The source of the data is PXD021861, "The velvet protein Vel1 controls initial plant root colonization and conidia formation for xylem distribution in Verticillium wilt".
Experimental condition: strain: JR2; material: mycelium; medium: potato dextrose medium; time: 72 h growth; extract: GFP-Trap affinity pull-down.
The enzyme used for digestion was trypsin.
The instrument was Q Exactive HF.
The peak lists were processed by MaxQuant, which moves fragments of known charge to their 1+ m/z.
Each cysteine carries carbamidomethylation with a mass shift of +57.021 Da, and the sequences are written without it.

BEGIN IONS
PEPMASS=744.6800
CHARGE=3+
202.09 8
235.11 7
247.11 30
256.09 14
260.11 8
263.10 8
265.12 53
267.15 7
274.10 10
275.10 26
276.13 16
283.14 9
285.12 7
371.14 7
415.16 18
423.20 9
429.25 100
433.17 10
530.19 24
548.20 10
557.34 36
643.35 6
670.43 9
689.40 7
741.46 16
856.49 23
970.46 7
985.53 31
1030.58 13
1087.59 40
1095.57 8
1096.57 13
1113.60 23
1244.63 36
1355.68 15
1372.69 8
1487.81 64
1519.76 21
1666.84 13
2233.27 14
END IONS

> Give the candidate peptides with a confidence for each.
EYGTDFFQMQEDAIKPGQK
Estimated confidence: 0.99

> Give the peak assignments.
internal DF-CO at 235.11, internal GTD-H2O at 256.09, internal QM at 260.11, internal DF at 263.10, a2 at 265.12, internal GTD at 274.10, b2-H2O at 275.10, internal FQ at 276.13, internal PGQ at 283.14, internal FFQ at 423.20, y4 at 429.25, b4-H2O at 433.17, b5-H2O at 548.20, y5 at 557.34, y6 at 670.43, y7 at 741.46, y8 at 856.49, y17(2+) at 970.46, y9 at 985.53, y10-H2O at 1095.57, y10-NH3 at 1096.57, y10 at 1113.60, y11 at 1244.63, y12-NH3 at 1355.68, y12 at 1372.69, y13 at 1519.76, y14 at 1666.84

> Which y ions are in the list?
y4, y5, y6, y7, y8, y9, y10, y11, y12, y13, y14 and y17.